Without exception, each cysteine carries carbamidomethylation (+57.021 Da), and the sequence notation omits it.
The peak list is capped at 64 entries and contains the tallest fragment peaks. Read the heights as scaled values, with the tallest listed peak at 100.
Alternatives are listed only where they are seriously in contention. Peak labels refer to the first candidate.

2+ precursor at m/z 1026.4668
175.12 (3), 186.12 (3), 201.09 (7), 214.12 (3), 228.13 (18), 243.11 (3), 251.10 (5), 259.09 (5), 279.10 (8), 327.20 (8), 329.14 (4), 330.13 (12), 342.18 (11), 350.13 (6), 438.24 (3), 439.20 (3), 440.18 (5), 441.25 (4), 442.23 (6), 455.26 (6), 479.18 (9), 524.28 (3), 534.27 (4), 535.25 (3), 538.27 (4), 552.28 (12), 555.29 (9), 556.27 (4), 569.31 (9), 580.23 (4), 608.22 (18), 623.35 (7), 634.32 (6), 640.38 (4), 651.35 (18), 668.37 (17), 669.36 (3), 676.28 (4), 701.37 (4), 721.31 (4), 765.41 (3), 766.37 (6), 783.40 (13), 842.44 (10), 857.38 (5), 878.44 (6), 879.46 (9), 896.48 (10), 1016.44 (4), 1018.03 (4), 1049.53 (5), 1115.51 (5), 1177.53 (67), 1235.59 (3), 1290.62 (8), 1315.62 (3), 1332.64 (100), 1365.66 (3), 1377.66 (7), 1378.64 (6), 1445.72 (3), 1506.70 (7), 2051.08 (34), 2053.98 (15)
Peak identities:
175.12 → y1
534.27 → y4
1177.53 → y10
1290.62 → y11
1377.66 → y12
1506.70 → y13
857.38 → b9-H2O
Call: GTGGSWESLPSDMNVMVER (90%)
Mods: none | Chemical formula: C85H134N24O31S2 | Precursor error: +5.0 ppm | Explained intensity: 17% | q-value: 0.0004 | Neutral mass: 2050.919 Da

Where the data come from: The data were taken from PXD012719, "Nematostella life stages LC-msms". Organism(s): Nematostella vectensis. The protease here was trypsin. Tandem mass spectra were obtained on Q Exactive. Fragment peaks have been charge-reduced to 1+ wherever their charge could be determined.